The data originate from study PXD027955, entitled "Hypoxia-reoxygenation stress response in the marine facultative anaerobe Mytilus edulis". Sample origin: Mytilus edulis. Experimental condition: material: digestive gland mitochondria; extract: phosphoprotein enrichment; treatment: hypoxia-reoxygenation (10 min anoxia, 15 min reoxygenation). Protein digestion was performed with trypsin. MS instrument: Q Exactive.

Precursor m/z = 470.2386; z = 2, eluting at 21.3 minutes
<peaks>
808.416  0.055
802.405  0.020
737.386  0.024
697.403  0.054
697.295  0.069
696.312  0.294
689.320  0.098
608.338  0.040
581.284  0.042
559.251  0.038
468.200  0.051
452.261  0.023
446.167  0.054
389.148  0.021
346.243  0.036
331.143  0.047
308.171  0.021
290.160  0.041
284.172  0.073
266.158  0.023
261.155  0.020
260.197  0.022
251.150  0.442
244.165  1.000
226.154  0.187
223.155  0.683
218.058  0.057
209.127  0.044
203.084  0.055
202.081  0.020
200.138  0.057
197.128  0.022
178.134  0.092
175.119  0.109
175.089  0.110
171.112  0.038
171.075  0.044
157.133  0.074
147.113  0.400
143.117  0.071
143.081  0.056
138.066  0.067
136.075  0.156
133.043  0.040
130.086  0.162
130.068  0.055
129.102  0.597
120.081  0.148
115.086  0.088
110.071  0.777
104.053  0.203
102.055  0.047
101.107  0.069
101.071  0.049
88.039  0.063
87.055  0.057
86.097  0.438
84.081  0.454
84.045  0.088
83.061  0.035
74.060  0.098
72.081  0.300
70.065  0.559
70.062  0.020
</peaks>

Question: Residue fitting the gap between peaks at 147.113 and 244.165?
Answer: Difference 97.052, in line with proline (P) (residue mass 97.053).

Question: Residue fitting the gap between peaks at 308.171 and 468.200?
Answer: The distance between the peaks is 160.029, which fits the residue mass of cysteine (C) with carbamidomethylation, 160.031.

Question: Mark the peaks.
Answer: y2 = 244.165, immonium H = 110.071, a2 = 223.155, y1-H2O = 129.102, immonium P = 70.065, immonium K-NH3 = 84.081, b2 = 251.150, immonium L/I = 86.097, y1 = 147.113, b6 = 696.312, y2-H2O = 226.154, y1-NH3 = 130.086, internal IG-CO = 143.117, immonium K = 101.107, immonium D = 88.039, internal GC(cam) = 218.058, internal GC(cam)ID = 446.167, b4 = 468.200, internal IGC(cam) = 331.143, b5 = 581.284, b3-H2O = 290.160, immonium C(cam) = 133.043, internal IG = 171.112, internal C(cam)ID = 389.148, b3 = 308.171, y7 = 802.405

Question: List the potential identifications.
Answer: HIGC(cam)IDPK
Estimated confidence: confident